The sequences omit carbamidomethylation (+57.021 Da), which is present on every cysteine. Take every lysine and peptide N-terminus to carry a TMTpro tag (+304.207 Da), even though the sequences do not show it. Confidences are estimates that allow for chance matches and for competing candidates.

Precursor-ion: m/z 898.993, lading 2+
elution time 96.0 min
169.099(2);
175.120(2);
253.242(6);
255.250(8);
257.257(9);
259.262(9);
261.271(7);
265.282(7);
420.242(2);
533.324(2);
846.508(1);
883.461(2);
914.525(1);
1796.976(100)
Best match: DLPAAAAPAGPDSLAR, probability 0.90
Modifications: only the fixed ones
Elemental formula: C72[13C]7H130N20[15N]2O25
Calculated mass: 1795.9753 Da
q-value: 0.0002
Source protein: 6-phosphogluconolactonase (Pgls, A0A3L7IEA9)
Residues: 57-72
Measured neutral mass: 1795.971 Da
Residues the ladder does not order: P3-A7, P8-A15
Interpreted peaks: 175.120: y1, 883.461: y9, 420.242: b1, 533.324: b2, 914.525: b7, 1796.976: p

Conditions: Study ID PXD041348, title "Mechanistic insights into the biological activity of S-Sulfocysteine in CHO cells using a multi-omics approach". The sample derives from Cricetulus griseus. Conditions of this sample: run type: fraction series; strain: CHO-K1 GS; material: cells; extract: tryptic peptides, high pH reversed-phase fraction; fraction: fraction 2. The digest was prepared with trypsin. Acquired on timsTOF Pro.